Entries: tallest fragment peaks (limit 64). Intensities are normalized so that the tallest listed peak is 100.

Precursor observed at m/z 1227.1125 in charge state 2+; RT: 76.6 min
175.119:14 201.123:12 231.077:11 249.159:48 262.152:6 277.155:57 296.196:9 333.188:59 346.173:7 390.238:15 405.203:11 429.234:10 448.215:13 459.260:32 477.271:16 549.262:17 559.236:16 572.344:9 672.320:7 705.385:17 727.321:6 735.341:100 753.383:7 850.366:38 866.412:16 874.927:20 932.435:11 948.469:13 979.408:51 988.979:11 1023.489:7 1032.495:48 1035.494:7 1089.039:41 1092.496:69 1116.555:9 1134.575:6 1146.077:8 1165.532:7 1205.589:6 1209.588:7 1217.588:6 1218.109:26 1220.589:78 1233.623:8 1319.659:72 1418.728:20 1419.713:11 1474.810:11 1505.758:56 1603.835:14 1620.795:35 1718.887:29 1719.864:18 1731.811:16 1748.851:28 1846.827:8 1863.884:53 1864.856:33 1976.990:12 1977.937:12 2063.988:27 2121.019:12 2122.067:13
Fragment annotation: 175.119 y1; 201.123 int(IS); 249.159 a2; 262.152 y2; 277.155 b2; 333.188 y3; 390.238 b3; 429.234 int(ISLD); 448.215 y4; 459.260 b4-H2O; 477.271 b4; 549.262 y5; 572.344 b5-H2O; 705.385 b6; 735.341 y6; 753.383 y13++; 850.366 y7; 866.412 y15-NH3++; 874.927 y15++; 932.435 y16++; 948.469 b8; 979.408 y8; 988.979 y17++; 1023.489 y18-H2O++; 1032.495 y18++; 1035.494 b9; 1089.039 y19++; 1092.496 y9; 1116.555 b10-H2O; 1134.575 b10; 1218.109 precursor-H2O++; 1220.589 y10; 1233.623 b11; 1319.659 y11; 1418.728 y12; 1474.810 b13; 1505.758 y13; 1620.795 y14; 1718.887 b15; 1731.811 y15-NH3; 1748.851 y15; 1846.827 y16-NH3; 1863.884 y16; 2063.988 y18; 2121.019 b18
Interpretation: YIISLDQDSVVKLEN[Deamidated]WTDASR
Estimated confidence: 99%
Mods: deamidation on N15 | Elemental formula: C108H169N27O38 | Calculated monoisotopic mass: 2452.2122 Da | Precursor error: -0.7 ppm | Explained intensity: 86% | Backbone bonds with an ion: 19 of 20 | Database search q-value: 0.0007 | Residues whose order the peaks leave open: Y1-I2

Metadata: The analysed material came from Cricetulus griseus. The sample: strain: CHO cells; material: cells; extract: cell surface capture N-glycopeptides (biotin hydrazide, streptavidin, PNGaseF release). The sample was digested using trypsin. Data were collected on Q Exactive HF-X.